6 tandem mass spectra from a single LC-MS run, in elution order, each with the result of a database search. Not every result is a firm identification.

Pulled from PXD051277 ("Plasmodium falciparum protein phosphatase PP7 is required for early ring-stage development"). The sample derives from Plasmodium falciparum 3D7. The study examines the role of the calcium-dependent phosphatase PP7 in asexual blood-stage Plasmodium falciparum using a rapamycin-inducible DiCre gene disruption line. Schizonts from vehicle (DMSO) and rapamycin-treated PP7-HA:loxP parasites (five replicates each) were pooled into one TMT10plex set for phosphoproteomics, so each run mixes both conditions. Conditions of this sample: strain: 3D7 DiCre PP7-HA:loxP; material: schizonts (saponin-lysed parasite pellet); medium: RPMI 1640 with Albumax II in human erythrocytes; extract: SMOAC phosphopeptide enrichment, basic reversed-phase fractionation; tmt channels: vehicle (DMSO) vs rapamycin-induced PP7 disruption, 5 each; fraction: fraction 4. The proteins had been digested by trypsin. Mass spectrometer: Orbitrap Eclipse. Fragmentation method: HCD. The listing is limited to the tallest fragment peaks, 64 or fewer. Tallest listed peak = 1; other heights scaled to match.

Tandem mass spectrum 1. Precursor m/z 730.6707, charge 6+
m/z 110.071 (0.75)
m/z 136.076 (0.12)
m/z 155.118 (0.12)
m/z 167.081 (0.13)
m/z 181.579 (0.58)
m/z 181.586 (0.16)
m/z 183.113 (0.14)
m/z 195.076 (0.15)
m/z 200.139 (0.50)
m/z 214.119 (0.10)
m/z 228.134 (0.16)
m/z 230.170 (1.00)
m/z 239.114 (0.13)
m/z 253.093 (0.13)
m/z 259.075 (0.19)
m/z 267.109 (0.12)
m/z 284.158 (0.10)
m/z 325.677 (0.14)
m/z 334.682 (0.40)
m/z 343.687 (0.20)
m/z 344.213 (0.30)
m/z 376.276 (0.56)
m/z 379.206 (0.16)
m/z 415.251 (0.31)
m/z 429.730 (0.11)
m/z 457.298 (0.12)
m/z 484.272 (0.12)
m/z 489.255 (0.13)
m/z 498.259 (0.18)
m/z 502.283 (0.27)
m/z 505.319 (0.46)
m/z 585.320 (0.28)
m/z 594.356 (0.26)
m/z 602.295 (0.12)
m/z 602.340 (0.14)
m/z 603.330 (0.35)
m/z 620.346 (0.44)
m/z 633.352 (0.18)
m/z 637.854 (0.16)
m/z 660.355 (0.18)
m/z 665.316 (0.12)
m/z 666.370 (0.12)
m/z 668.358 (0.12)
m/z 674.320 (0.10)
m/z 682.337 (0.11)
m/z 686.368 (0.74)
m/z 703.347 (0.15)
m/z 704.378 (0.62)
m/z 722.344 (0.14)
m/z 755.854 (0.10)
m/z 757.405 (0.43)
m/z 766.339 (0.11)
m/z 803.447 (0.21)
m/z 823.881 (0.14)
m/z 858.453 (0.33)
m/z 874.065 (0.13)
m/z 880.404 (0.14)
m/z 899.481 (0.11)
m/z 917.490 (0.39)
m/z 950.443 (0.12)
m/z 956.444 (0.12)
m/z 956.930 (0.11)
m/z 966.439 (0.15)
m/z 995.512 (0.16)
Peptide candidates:
* (+229.16)-NASTTVNIEM(+15.99)QNIDNIDHIHEHS(+79.97)C(+57.02)EGVHTHDEK(+229.16) [strong]
Formula: C172[13C]8H283N52[15N]2O67PS2 | Precursor error: +0.4 ppm | Cleavages seen: 13 of 32
Peak annotations: 376.276 (y1) | 505.319 (y2) | 620.346 (y3) | 757.405 (y4) | 379.206 (y4(2+)) | 858.453 (y5) | 429.730 (y5(2+)) | 995.512 (y6) | 498.259 (y6(2+)) | 344.213 (b1) | 415.251 (b2) | 502.283 (b3) | 603.330 (b4) | 704.378 (b5) | 803.447 (b6) | 917.490 (b7) | 602.340 (y3-H2O) | 489.255 (y6-H2O(2+)) | 823.881 (y12-H3PO4(2+)) | 956.930 (y14-H3PO4(2+)) | 484.272 (b3-H2O) | 585.320 (b4-H2O) | 686.368 (b5-H2O) | 899.481 (b7-H2O) | 200.139 (int(NI-CO)) | 214.119 (int(VN)) | 228.134 (int(NI)) | 239.114 (int(HT)) | 253.093 (int(DH)) | 267.109 (int(HE)) | 110.071 (imm H) | 230.170 (intact tag)

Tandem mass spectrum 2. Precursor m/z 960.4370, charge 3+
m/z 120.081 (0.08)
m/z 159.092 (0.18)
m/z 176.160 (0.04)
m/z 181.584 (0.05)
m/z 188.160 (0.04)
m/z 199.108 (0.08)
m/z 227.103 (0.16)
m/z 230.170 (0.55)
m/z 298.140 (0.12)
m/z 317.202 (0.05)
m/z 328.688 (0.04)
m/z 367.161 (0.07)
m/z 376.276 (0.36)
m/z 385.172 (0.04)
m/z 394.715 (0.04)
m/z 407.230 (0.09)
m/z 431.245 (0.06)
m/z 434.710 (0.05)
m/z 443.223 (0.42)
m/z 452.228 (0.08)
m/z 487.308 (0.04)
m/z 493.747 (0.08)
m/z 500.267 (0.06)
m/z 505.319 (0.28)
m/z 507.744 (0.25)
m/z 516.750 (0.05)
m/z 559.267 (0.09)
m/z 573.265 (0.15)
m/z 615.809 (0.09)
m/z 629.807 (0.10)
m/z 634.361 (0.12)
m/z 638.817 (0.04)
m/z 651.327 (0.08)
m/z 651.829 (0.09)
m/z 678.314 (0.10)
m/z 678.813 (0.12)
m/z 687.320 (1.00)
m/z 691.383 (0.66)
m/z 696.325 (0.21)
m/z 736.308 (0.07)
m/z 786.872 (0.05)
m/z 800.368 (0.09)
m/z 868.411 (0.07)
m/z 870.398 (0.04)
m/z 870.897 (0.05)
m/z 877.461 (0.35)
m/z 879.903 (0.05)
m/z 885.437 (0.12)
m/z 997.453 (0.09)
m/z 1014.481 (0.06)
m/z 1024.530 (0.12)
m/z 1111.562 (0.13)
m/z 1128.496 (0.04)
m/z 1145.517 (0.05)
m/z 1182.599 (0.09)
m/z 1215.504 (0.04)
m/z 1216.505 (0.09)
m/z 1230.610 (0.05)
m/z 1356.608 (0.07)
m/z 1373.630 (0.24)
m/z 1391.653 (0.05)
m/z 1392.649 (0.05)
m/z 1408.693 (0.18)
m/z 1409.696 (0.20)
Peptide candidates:
* (+229.16)-SNS(+79.97)RNDEMLDPEASFWGEEK(+229.16) [very strong]
Formula: C114[13C]8H186N29[15N]2O45PS | Precursor error: +0.2 ppm | Cleavages seen: 11 of 19
Peak annotations: 376.276 (y1) | 505.319 (y2) | 634.361 (y3) | 691.383 (y4) | 877.461 (y5) | 1024.530 (y6) | 1111.562 (y7) | 1182.599 (y8) | 1408.693 (y10) | 317.202 (b1) | 431.245 (b2) | 736.308 (b10(2+)) | 487.308 (y2-H2O) | 997.453 (y15-H2O(2+)) | 500.267 (b3-H3PO4) | 328.688 (b4-H3PO4(2+)) | 885.437 (b6-H3PO4) | 443.223 (b6-H3PO4(2+)) | 1014.481 (b7-H3PO4) | 507.744 (b7-H3PO4(2+)) | 1145.517 (b8-H3PO4) | 573.265 (b8-H3PO4(2+)) | 629.807 (b9-H3PO4(2+)) | 1373.630 (b10-H3PO4) | 687.320 (b10-H3PO4(2+)) | 800.368 (b12-H3PO4(2+)) | 199.108 (int(PE-CO)) | 227.103 (int(PE)) | 298.140 (int(PEA)) | 385.172 (int(PEAS)) | 120.081 (imm F) | 159.092 (imm W) | 230.170 (intact tag) | 1409.696 (y10 M+1)

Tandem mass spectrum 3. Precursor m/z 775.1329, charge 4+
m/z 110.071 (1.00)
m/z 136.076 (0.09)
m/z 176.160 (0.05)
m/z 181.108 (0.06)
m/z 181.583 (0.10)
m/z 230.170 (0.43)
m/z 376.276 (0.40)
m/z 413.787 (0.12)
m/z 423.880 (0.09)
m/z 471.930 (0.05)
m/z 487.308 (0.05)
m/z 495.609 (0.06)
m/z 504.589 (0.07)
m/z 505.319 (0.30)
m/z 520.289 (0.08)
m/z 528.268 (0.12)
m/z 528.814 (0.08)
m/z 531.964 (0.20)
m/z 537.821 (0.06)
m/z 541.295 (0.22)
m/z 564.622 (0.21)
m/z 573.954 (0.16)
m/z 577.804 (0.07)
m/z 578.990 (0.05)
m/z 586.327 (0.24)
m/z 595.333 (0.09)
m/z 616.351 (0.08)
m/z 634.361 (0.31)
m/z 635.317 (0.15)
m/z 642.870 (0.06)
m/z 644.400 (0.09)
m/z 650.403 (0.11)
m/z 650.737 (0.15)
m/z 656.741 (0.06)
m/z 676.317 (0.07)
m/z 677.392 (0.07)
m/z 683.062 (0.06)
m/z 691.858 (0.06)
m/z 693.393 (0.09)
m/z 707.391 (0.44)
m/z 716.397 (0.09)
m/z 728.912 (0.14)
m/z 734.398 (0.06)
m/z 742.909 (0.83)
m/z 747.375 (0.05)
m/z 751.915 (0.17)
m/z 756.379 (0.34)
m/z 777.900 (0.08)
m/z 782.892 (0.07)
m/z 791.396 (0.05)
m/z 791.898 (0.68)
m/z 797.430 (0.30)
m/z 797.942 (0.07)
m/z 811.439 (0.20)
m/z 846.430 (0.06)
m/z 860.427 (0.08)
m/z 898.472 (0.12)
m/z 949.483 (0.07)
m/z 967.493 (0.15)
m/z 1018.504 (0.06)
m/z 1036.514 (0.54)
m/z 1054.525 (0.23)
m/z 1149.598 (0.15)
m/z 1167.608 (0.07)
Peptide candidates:
* (+229.16)-K(+229.16)RT(+79.97)DDDIEAHLLSS(+79.97)TYEEK(+229.16) [moderate]
* (+229.16)-K(+229.16)RT(+79.97)DDDIEAHLLS(+79.97)STYEEK(+229.16) [very weak]
Too few site-determining ions to place the modification firmly.
Peak annotations under the best match: 376.276 (y1) | 505.319 (y2) | 634.361 (y3) | 797.430 (y4) | 898.472 (y5) | 520.289 (b4(2+)) | 577.804 (b5(2+)) | 635.317 (b6(2+)) | 423.880 (b6(3+)) | 691.858 (b7(2+)) | 756.379 (b8(2+)) | 504.589 (b8(3+)) | 791.898 (b9(2+)) | 528.268 (b9(3+)) | 860.427 (b10(2+)) | 573.954 (b10(3+)) | 487.308 (y2-H2O) | 616.351 (y3-H2O) | 967.493 (y6-H3PO4) | 1054.525 (y7-H3PO4) | 1167.608 (y8-H3PO4) | 413.787 (b3-H3PO4(2+)) | 528.814 (b5-H3PO4(2+)) | 586.327 (b6-H3PO4(2+)) | 642.870 (b7-H3PO4(2+)) | 707.391 (b8-H3PO4(2+)) | 747.375 (b8-H2O(2+)) | 742.909 (b9-H3PO4(2+)) | 782.892 (b9-H2O(2+)) | 811.439 (b10-H3PO4(2+)) | 110.071 (imm H) | 136.076 (imm Y) | 230.170 (intact tag)

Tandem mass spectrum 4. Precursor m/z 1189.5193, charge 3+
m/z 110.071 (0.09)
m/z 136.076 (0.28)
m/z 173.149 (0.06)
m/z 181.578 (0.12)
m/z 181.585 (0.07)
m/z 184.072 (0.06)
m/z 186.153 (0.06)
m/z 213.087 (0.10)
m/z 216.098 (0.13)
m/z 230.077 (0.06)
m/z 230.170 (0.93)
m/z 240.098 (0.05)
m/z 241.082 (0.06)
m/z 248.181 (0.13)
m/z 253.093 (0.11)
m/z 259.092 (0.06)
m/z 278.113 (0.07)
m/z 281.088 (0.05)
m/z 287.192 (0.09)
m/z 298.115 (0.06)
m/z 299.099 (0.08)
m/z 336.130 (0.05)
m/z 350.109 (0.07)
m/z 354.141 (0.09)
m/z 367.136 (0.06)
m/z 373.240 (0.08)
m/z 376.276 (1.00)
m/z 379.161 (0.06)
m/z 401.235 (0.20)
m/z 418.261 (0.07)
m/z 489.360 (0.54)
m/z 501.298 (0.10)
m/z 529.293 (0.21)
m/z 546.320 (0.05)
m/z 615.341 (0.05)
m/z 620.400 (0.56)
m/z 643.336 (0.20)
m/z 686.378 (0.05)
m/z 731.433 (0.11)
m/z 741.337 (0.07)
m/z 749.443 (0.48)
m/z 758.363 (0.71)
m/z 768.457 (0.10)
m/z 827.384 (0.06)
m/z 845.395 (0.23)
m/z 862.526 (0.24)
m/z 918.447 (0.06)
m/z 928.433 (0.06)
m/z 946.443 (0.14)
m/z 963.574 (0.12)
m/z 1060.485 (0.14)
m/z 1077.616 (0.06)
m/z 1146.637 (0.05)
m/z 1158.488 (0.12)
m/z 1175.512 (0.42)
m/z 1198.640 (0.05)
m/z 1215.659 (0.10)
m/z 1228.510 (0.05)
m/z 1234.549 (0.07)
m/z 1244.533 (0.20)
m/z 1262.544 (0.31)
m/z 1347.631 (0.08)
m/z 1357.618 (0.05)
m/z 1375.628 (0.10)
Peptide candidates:
* (+229.16)-GNQNDSTNDSIYNTSSNNS(+79.97)S(+79.97)NTLEMLK(+229.16) [very weak]
* (+229.16)-GNQNDSTNDSIYNTSS(+79.97)NNSS(+79.97)NTLEMLK(+229.16) [very weak]
* (+229.16)-GNQNDSTNDSIYNTS(+79.97)SNNSS(+79.97)NTLEMLK(+229.16) [very weak]
* (+229.16)-GNQNDSTNDSIYNT(+79.97)SSNNSS(+79.97)NTLEMLK(+229.16) [very weak]
Too few site-determining ions to place the modification firmly.
Peak annotations under the best match: 376.276 (y1) | 489.360 (y2) | 620.400 (y3) | 749.443 (y4) | 862.526 (y5) | 963.574 (y6) | 1077.616 (y7) | 287.192 (b1) | 401.235 (b2) | 529.293 (b3) | 643.336 (b4) | 758.363 (b5) | 845.395 (b6) | 946.443 (b7) | 1060.485 (b8) | 1175.512 (b9) | 1262.544 (b10) | 1375.628 (b11) | 731.433 (y4-H2O) | 1146.637 (y8-H3PO4) | 741.337 (b5-NH3) | 827.384 (b6-H2O) | 928.433 (b7-H2O) | 1158.488 (b9-NH3) | 1244.533 (b10-H2O) | 1357.618 (b11-H2O) | 373.240 (a2) | 501.298 (a3) | 615.341 (a4) | 918.447 (a7) | 1234.549 (a10) | 1347.631 (a11) | 216.098 (int(TN)) | 230.077 (int(ND)) | 278.113 (int(YN)) | 379.161 (int(YNT)) | 136.076 (imm Y) | 230.170 (intact tag)

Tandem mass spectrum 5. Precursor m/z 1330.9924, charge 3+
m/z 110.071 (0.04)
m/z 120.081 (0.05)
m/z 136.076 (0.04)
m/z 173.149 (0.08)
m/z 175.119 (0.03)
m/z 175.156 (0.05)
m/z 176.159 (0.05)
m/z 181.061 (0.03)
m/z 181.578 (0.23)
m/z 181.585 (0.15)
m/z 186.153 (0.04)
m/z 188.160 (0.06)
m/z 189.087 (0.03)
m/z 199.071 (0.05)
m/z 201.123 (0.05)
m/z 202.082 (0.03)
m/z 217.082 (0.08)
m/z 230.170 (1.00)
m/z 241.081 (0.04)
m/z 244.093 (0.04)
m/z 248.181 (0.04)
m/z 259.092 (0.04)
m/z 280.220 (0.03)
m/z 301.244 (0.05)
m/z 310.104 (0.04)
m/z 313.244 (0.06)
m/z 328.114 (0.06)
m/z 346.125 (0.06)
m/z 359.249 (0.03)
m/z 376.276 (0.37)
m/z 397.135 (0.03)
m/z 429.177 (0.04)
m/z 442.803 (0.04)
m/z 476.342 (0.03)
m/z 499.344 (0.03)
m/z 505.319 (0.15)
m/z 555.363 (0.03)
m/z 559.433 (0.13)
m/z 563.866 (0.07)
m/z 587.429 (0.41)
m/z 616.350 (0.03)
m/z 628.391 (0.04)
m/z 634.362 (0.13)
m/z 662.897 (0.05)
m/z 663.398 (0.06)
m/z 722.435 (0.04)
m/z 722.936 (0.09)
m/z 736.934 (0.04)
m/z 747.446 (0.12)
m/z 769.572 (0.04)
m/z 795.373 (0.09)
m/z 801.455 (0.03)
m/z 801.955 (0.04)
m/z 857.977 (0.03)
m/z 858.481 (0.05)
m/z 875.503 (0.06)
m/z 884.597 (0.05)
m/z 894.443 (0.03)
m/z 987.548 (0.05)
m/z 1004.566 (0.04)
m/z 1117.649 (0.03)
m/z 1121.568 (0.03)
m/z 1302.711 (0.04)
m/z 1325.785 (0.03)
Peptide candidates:
* (+229.16)-K(+229.16)PLSIEES(+79.97)FENSEESEESVADIQQLEEK(+229.16) [strong]
Formula: C160[13C]12H276N36[15N]3O66P | Precursor error: +1.6 ppm | Cleavages seen: 11 of 27
Peak annotations: 376.276 (y1) | 505.319 (y2) | 634.362 (y3) | 747.446 (y4) | 875.503 (y5) | 1302.711 (y9) | 587.429 (b1) | 884.597 (b4) | 442.803 (b4(2+)) | 499.344 (b5(2+)) | 563.866 (b6(2+)) | 628.391 (b7(2+)) | 359.249 (y1-NH3) | 616.350 (y3-H2O) | 858.481 (y5-NH3) | 662.897 (b8-H3PO4(2+)) | 857.977 (b11-H3PO4(2+)) | 559.433 (a1) | 769.572 (a3) | 328.114 (int(SEE-H2O)) | 346.125 (int(SEE)) | 120.081 (imm F) | 230.170 (intact tag) | 663.398 (b8-H3PO4(2+) M+1)

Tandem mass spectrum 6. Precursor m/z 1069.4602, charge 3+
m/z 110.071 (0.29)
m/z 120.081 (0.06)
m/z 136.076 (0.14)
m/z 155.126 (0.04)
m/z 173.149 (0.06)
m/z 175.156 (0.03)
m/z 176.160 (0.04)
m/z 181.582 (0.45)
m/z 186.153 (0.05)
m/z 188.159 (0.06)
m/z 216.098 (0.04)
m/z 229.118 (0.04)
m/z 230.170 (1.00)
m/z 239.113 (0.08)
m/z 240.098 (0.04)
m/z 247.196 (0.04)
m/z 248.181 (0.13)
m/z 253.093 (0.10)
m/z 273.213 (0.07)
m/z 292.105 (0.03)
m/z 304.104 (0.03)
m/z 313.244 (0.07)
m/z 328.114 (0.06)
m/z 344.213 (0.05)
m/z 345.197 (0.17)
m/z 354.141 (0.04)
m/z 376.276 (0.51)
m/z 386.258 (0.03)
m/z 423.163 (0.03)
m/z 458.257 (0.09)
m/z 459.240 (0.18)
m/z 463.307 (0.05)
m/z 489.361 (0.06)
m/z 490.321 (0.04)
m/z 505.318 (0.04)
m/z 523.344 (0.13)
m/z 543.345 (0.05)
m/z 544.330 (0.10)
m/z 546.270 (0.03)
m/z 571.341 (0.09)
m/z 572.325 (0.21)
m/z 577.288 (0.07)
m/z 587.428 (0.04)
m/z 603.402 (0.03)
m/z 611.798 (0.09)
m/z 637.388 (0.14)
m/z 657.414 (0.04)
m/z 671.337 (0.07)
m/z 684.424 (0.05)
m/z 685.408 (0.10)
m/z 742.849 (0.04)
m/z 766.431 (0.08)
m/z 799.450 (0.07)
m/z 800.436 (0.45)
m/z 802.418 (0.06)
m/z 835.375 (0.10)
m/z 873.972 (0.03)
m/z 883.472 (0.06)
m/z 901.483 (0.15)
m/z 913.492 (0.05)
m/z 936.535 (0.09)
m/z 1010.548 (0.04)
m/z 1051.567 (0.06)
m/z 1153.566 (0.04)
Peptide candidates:
* (+229.16)-DNLLDTHDS(+79.97)FDSDY(+79.97)ENGLENFK(+229.16) [weak]
* (+229.16)-DNLLDTHDS(+79.97)FDS(+79.97)DYENGLENFK(+229.16) [weak]
Too few site-determining ions to place the modification firmly.
Peak annotations under the best match: 376.276 (y1) | 523.344 (y2) | 637.388 (y3) | 766.431 (y4) | 936.535 (y6) | 345.197 (b1) | 459.240 (b2) | 572.325 (b3) | 685.408 (b4) | 800.436 (b5) | 901.483 (b6) | 1153.566 (b8) | 577.288 (b8(2+)) | 883.472 (b6-H2O) | 611.798 (b9-H3PO4(2+)) | 742.849 (b11-H3PO4(2+)) | 544.330 (a3) | 657.414 (a4) | 229.118 (int(LD)) | 239.113 (int(TH)) | 253.093 (int(HD)) | 354.141 (int(DTH)) | 110.071 (imm H) | 120.081 (imm F) | 136.076 (imm Y) | 230.170 (intact tag)